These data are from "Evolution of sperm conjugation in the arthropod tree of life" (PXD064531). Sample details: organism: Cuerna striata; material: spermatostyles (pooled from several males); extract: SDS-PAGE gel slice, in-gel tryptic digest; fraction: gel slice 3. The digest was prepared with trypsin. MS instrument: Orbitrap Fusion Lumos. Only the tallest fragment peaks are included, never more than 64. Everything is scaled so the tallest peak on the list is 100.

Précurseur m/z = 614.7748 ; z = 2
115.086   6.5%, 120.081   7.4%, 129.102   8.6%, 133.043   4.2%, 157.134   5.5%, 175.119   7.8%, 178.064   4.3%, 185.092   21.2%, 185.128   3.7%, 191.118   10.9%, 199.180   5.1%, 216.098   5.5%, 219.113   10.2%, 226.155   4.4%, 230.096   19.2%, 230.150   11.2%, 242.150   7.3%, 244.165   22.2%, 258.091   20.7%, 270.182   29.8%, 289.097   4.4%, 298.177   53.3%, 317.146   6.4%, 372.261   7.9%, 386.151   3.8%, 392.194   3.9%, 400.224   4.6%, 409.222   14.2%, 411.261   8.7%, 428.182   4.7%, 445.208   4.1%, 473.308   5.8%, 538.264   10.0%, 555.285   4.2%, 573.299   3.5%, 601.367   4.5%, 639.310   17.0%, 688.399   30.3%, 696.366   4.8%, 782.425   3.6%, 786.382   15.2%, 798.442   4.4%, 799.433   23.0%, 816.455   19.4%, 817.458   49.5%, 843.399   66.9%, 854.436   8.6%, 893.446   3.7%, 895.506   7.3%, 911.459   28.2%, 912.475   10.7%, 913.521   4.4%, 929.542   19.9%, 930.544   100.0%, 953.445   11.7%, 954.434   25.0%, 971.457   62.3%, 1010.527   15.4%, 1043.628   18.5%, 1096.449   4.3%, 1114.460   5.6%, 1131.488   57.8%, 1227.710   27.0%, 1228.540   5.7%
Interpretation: PC[Carbamidomethyl]QGFTESFR
Chance of being right: 99%
Mods: carbamidomethylation on C2
Elemental formula: C53H77N15O17S
Intensity explained: 35%
Cleavages seen: 8 of 9
Precursor neutral mass: 1227.535 Da
Order not fixed by the main ion series: S8-F9
Peak annotations: 120.081 immonium F | 133.043 immonium C(cam) | 175.119 y1 | 230.096 a2 | 258.091 b2 | 386.151 b3 | 392.194 y3-NH3 | 409.222 y3 | 538.264 y4 | 639.310 y5 | 786.382 y6 | 843.399 y7 | 953.445 y8-H2O | 954.434 y8-NH3 | 971.457 y8 | 1114.460 y9-NH3 | 1131.488 y9 | 1228.540 prec